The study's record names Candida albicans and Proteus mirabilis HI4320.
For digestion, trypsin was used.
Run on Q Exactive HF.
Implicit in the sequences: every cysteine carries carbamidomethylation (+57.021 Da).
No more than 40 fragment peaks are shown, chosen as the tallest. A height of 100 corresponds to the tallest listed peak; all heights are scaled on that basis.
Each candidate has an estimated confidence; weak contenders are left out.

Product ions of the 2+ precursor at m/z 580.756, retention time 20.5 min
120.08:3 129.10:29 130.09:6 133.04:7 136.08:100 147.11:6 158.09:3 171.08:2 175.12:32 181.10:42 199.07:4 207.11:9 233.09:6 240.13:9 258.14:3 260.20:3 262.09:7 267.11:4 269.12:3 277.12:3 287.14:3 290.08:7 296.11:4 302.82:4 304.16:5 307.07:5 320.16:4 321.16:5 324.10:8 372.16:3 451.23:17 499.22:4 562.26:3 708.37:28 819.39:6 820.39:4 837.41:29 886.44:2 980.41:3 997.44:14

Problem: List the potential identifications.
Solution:
1. YCEKEFER: secure, 99%

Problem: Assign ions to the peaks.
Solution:
136.08	immonium Y
175.12	y1
837.41	y6
708.37	y5
451.23	y3
997.44	y7
240.13	int(EK-18)
324.10	b2
262.09	int(CE-28)
290.08	int(CE)
133.04	immonium C(cam)
819.39	y6-18
304.16	y2
296.11	a2
820.39	y6-17
499.22	y7^2
158.09	y1-17
277.12	int(EF)
287.14	y2-17
258.14	int(EK)
980.41	y7-17
562.26	y4-18
120.08	immonium F

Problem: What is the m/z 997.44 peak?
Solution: m/z 997.44 is assigned as y7, that is, the last 7 residues (CEKEFER), charge 1+.

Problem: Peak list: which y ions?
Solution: y1, y2, y3, y5, y6 and y7.

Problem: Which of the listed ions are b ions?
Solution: b2.